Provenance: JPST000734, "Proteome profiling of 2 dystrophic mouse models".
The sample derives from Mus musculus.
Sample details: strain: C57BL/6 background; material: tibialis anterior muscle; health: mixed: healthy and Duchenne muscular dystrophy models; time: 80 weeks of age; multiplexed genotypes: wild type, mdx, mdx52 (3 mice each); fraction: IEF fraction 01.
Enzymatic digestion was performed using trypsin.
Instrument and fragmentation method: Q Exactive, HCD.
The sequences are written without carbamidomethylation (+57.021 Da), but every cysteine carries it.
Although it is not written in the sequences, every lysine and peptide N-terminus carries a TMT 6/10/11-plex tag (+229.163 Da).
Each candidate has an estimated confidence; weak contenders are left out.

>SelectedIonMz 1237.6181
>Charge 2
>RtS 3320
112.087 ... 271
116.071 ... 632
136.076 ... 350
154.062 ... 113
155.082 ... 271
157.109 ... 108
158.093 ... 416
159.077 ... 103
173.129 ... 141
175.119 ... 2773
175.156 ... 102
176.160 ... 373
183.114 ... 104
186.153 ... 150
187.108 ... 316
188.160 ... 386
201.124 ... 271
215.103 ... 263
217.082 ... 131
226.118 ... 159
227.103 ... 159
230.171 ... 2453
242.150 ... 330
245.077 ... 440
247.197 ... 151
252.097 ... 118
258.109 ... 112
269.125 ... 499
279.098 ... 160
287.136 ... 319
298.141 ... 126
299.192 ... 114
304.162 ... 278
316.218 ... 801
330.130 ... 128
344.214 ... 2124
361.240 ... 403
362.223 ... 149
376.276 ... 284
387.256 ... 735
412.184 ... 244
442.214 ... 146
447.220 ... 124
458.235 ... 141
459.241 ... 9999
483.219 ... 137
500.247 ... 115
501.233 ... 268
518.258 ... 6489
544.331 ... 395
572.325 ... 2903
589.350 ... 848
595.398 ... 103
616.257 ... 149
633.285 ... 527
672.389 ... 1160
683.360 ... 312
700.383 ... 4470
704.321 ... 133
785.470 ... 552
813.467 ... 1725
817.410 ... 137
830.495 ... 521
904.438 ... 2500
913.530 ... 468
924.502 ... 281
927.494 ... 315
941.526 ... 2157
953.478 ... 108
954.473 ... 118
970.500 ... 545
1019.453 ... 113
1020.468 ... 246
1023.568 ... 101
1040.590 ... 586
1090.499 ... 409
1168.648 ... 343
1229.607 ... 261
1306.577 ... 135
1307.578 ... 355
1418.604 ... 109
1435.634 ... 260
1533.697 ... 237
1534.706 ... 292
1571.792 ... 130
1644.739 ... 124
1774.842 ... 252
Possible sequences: {"NDLQLQVQSEADSLADAE[+14.0157]ER": 0.90}
Modified residues: methylation on E18; Elemental formula: C99[13C]4H169N28[15N]O41; Monoisotopic mass: 2473.2135 Da; Precursor mass error: +3.3 ppm; Backbone bonds with an ion: 17 of 19; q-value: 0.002; Order taken from the database: S9-E10, A11-D12
Peak annotations:
ion	m/z
y1+ +R	175.12
y2+ +E	304.16
y3+ +E[+14.0157]	447.22
y4+ +A	518.26
y5+ +D	633.29
y6+ +A	704.32
y7+ +L	817.41
y8+ +S	904.44
y10+ +AD	1090.50
y12+ +SE	1306.58
y14+ +VQ	1533.70
y16+ +LQ	1774.84
b1+ +N	344.21
b2+ +D	459.24
b3+ +L	572.33
b4+ +Q	700.38
b5+ +L	813.47
b6+ +Q	941.53
b7+ +V	1040.59
b8+ +Q	1168.65
y1-H2O+	157.11
y1-NH3+	158.09
y2-NH3+	287.14
y4-H2O+	500.25
y4-NH3+	501.23
y5-NH3+	616.26
y15-NH3+	1644.74
b2-NH3+	442.21
b4-NH3+	683.36
b6-NH3+	924.50
b7-NH3+	1023.57
a1+	316.22
a3+	544.33
a4+	672.39
a5+	785.47
a6+	913.53
int. SL-CO	173.13
int. SL-H2O	183.11
int. AE[+14.0157]-CO	187.11
int. SL	201.12
int. AE[+14.0157]	215.10
int. SE	217.08
int. LQ	242.15
int. ADA	258.11
int. DAE[+14.0157]	330.13
imm. R-NH3	112.09
cleaved tag	230.17
y14+ iso1	1534.71